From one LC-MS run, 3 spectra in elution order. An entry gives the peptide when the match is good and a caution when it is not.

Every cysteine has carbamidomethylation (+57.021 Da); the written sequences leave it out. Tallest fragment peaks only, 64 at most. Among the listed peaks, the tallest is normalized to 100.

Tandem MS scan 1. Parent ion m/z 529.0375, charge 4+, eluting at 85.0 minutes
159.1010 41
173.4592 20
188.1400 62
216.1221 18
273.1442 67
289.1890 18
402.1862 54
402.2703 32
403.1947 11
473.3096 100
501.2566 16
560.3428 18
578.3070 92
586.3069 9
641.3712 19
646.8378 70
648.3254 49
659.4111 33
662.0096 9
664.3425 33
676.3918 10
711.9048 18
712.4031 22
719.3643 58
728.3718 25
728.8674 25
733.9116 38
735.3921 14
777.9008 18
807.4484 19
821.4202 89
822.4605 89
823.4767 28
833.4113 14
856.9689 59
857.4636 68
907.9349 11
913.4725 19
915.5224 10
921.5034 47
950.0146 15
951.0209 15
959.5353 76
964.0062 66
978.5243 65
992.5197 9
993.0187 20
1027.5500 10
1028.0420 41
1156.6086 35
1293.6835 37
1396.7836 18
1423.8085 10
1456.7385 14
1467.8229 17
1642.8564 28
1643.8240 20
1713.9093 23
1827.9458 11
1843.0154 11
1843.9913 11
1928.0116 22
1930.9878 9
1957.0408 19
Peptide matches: unassigned

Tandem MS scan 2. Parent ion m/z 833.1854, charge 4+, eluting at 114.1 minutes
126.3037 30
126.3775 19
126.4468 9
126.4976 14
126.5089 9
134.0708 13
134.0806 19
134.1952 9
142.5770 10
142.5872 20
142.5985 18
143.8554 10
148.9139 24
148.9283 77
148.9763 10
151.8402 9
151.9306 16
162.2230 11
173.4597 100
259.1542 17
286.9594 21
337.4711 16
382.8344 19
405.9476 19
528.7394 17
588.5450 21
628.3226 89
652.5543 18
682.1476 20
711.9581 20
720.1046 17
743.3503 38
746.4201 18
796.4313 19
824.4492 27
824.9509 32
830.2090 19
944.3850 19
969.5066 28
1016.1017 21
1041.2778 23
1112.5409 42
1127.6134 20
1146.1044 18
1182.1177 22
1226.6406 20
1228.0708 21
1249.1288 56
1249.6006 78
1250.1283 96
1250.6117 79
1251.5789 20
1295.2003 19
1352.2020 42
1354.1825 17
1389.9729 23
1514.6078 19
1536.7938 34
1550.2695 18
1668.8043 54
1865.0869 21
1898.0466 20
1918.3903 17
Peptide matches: unknown

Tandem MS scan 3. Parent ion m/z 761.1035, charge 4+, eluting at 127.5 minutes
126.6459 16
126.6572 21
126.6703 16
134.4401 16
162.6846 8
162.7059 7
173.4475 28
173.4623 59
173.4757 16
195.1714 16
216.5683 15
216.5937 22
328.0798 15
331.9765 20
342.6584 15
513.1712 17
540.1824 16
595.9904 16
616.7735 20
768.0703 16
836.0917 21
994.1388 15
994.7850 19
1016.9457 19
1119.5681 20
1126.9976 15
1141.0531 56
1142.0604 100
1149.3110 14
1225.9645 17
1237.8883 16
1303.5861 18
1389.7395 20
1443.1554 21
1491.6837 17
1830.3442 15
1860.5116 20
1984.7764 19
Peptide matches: no peptide assigned

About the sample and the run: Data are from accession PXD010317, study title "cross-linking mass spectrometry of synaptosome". Species: Mus musculus. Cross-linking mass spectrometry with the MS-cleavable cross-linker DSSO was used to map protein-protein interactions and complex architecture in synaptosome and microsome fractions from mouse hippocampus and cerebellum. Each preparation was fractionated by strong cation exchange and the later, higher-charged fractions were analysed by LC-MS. Sample details: run type: fraction series; strain: C57BL/6; material: cerebellum; extract: synaptosome fraction; treatment: DSSO cross-linking; fraction: SCX fraction 19. Protein digestion was performed with trypsin. Setup: LTQ Orbitrap Elite, ETD.